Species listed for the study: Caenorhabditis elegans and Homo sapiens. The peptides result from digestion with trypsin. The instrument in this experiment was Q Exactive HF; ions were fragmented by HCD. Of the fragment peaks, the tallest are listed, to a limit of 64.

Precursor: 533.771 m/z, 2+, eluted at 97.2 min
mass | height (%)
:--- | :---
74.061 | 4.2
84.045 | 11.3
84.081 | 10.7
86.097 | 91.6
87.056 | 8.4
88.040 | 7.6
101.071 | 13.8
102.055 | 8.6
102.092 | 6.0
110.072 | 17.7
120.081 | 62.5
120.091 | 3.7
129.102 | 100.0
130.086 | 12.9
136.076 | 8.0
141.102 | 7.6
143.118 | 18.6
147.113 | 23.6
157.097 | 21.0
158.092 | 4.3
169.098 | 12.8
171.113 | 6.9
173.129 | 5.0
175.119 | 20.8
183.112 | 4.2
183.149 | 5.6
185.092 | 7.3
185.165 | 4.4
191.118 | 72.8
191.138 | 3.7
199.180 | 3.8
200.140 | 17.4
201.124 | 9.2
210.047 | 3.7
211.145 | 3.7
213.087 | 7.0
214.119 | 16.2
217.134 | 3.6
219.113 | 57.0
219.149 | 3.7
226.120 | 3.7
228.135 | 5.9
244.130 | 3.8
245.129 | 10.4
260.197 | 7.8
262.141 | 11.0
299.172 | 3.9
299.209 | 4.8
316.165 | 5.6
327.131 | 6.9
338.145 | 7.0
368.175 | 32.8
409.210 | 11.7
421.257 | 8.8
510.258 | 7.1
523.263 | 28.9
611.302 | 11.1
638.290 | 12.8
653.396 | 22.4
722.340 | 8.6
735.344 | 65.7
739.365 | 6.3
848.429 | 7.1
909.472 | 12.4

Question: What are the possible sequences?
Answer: AFLPDNFSR (0.98)

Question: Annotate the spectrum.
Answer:
- immonium L/I, 86.097
- immonium N, 87.056
- immonium D, 88.040
- immonium F, 120.081
- y(1)-NH3, 158.092
- y(1), 175.119
- internal LP-CO, 183.149
- internal PD-CO, 185.092
- a(2), 191.118
- internal LP, 211.145
- internal PD, 213.087
- b(2), 219.113
- internal PDN, 327.131
- y(6)++, 368.175
- y(4), 523.263
- y(5), 638.290
- y(6), 735.344
- y(7), 848.429

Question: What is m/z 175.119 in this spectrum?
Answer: Ion: y(1). m/z: 175.119. Corresponds to the last residue (R), charge 1+.

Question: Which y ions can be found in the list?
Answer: y1, y4, y5, y6 and y7.

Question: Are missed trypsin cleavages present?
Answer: It has none.